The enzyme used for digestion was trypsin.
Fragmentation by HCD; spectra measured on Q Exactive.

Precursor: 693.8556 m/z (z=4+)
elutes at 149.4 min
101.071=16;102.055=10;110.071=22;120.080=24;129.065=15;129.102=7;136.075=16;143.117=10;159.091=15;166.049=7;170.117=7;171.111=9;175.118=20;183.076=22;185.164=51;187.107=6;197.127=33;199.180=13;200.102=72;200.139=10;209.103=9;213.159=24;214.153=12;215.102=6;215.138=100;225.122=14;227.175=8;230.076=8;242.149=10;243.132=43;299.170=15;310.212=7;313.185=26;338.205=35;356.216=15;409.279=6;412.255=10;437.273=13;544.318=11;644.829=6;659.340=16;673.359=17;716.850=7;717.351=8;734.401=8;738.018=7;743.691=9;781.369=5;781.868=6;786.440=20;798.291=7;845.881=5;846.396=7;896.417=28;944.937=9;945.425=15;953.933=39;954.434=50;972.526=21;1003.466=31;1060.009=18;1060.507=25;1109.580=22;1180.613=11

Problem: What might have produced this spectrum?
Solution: EILVAQLVDTEEDHAHWLEQQLR - very high

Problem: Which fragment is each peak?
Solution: 101.071 [Imm-Q], 102.055 [a1+], 110.071 [Imm-H], 143.117 [int VA-CO], 159.091 [Imm-W], 171.111 [int VA], 175.118 [y1+], 185.164 [int LV-CO], 187.107 [int VD-CO], 199.180 [int IL-CO], 200.102 [int AQ], 209.103 [int HA], 213.159 [int LV], 214.153 [int QL-CO], 215.102 [int VD], 215.138 [a2+], 225.122 [b2-H2O+], 227.175 [int IL], 242.149 [int QL], 243.132 [b2+], 299.170 [int VAQ], 313.185 [int AQL], 338.205 [b3-H2O+], 356.216 [b3+], 412.255 [int LVAQ], 437.273 [b4-H2O+], 544.318 [y4+], 659.340 [y10++], 673.359 [y5+], 716.850 [y11++], 717.351 [y11++ isotope], 743.691 [b19+++], 781.369 [y12++], 781.868 [y12++ isotope], 786.440 [y6+], 896.417 [y14++], 945.425 [y15-NH3++], 953.933 [y15++], 954.434 [y15++ isotope], 972.526 [y7+], 1003.466 [y16++], 1060.009 [y17++], 1060.507 [y17++ isotope], 1109.580 [y8+], 1180.613 [y9+]

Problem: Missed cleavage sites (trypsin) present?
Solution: Zero.

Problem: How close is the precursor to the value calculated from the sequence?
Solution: By calculation the m/z is 693.8542, which means an error of +2.0 ppm.

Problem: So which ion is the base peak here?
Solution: m/z 215.138 is identified as a2+, representing the first 2 residues (EI), charge 1+, minus CO.

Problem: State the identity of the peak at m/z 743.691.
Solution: It is b19+++ at m/z 743.691: the first 19 residues (EILVAQLVDTEEDHAHWLE), charge 3+.